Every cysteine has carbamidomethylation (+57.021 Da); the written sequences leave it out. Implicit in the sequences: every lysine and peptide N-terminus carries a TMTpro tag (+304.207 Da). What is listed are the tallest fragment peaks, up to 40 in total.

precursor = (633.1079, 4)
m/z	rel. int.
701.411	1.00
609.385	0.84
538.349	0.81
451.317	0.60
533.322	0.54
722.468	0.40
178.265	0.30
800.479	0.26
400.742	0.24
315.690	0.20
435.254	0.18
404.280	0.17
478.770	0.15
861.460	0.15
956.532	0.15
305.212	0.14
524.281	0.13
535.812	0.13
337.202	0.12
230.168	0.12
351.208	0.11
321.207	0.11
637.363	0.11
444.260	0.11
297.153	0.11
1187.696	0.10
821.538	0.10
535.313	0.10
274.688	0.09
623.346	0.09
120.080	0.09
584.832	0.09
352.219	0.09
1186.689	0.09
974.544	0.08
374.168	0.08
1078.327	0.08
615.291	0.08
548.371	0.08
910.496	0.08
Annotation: {"y1 +K": 451.317, "y2 +S": 538.349, "y3 +A": 609.385, "y4 +L": 722.468, "y5 +V": 821.538, "b1 +V": 404.280, "b2 +E": 533.322, "b4 +PA": 701.411, "b5 +V": 800.479, "b7-98": 956.532, "cleaved tag": 305.212}
Proposed sequence: VEPAVS(ph)SIVNSIQVLASK [40%]; else VEPAVSSIVNS(ph)IQVLASK [30%]; else VEPAVSS(ph)IVNSIQVLASK [25%]
Localization is not certain.
Neutral mass: 2528.402 Da

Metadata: Recorded for this sample: fraction: 6. The peptides result from digestion with trypsin. Tandem mass spectra were obtained by HCD.